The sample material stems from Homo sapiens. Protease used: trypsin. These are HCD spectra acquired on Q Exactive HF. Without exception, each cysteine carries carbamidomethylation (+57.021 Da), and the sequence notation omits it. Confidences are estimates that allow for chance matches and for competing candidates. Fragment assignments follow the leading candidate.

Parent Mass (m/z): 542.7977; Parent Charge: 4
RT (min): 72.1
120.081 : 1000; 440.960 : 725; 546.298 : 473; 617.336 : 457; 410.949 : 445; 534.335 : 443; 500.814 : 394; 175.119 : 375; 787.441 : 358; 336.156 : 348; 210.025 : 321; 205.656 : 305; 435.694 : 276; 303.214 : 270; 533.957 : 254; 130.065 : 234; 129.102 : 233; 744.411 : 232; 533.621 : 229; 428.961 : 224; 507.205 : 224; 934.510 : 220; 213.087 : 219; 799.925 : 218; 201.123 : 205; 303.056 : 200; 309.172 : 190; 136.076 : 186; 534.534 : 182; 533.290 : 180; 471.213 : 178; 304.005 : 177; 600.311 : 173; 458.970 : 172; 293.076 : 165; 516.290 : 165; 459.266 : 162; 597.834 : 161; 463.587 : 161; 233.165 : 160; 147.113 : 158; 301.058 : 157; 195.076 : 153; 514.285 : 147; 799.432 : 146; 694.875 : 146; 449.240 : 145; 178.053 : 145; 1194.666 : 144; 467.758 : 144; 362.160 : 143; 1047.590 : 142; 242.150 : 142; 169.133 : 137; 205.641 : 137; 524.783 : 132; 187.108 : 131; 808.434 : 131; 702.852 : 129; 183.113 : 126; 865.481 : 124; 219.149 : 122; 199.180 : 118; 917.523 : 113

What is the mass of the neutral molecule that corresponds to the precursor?
By the relation M = (m/z − 1.00728) × 4, M is 2167.162 Da.

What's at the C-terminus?
R, arginine.

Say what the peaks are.
175.119  y_1+
303.214  y_2+
546.298  y_4+
617.336  y_5+
309.172  y_5++
787.441  y_7+
934.510  y_8+
467.758  y_8++
1047.590  y_9+
1194.666  y_10+
597.834  y_10++
694.875  y_12++
463.587  y_12+++
744.411  y_13++
808.434  y_14++
514.285  y_18++++
600.311  y_5-NH3+
799.432  y_14-H2O++
799.925  y_14-NH3++
195.076  b_2-NH3+
242.150  GLA internal
120.081  imm. F

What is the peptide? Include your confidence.
NPDLIQVGHFLFGLANEKR [99%]